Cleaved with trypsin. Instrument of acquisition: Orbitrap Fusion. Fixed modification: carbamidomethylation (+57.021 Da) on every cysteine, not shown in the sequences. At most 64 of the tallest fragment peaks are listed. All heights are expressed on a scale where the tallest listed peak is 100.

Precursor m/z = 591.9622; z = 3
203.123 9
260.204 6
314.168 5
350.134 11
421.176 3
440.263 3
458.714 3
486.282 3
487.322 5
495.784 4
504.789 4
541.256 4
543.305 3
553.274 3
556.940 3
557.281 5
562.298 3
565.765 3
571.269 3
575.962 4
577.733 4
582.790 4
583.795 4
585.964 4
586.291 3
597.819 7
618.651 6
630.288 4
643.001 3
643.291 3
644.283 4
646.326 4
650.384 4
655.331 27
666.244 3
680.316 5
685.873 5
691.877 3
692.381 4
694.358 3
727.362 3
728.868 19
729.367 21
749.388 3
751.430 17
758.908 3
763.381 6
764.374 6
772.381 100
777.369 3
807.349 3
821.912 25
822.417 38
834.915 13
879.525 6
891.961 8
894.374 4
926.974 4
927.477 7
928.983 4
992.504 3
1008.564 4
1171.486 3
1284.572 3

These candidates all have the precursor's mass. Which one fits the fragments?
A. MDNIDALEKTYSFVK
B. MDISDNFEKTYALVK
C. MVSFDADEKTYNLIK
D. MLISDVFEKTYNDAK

The answer is MVSFDADEKTYNLIK, option C.

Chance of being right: 99%
Interpreted peaks:
ion	m/z
y4	487.322
y5	650.384
y6	751.430
y7	879.525
y7^2	440.263
y8	1008.564
y8^2	504.789
y9^2	562.298
y10^2	597.819
y11^2	655.331
y12^2	728.868
y13^2	772.381
y14^2	821.912
b11^2	644.283
y8-18^2	495.784
y11-18^2	646.326
y13-18^2	763.381
a2	203.123
precursor-18^3	585.964
precursor-17^3	586.291
int(SFD)	350.134
y12^2 M+1	729.367
y14^2 M+1	822.417